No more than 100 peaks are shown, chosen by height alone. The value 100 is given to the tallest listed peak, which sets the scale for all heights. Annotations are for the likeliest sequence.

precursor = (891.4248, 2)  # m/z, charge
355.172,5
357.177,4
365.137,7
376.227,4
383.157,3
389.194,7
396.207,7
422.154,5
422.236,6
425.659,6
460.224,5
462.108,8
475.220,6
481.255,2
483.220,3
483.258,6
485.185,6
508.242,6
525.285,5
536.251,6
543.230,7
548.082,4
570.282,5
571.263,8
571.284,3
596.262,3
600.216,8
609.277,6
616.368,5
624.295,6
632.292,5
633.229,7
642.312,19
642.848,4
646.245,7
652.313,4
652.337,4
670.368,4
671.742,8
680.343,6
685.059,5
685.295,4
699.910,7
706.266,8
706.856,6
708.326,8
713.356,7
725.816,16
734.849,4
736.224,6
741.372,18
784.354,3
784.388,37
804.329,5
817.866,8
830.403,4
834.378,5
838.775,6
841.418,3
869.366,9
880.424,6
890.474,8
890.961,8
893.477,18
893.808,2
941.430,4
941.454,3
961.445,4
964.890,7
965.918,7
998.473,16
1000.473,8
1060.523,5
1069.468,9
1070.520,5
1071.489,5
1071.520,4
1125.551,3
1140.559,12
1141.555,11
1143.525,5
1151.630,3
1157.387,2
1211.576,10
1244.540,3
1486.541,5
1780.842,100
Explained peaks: 652.34 = y5 | 941.45 = y8 +GTM | 998.47 = y9 +G | 1140.56 = y11 +AA | 1211.58 = y12 +A | 571.26 = b6 | 642.31 = b7 +A | 713.36 = b8 +A | 784.39 = b9 +A | 841.42 = b10 +G | 1244.54 = b14 | 624.30 = b7-H2O | 880.42 = b11-H2O | 357.18 = int(SPTA) | 483.26 = int(PTAAAA) | 1141.56 = y11 M+1
Putative peptide: VDSPTAAAAGGTMNYVTR - 0.70 / another sequence or form - 0.30

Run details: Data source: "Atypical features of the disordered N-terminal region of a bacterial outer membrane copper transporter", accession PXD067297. Source organism: Caulobacter vibrioides NA1000. Sample details: strain: NA1000; medium: PYE. Digestion enzyme: trypsin. Run on timsTOF Pro.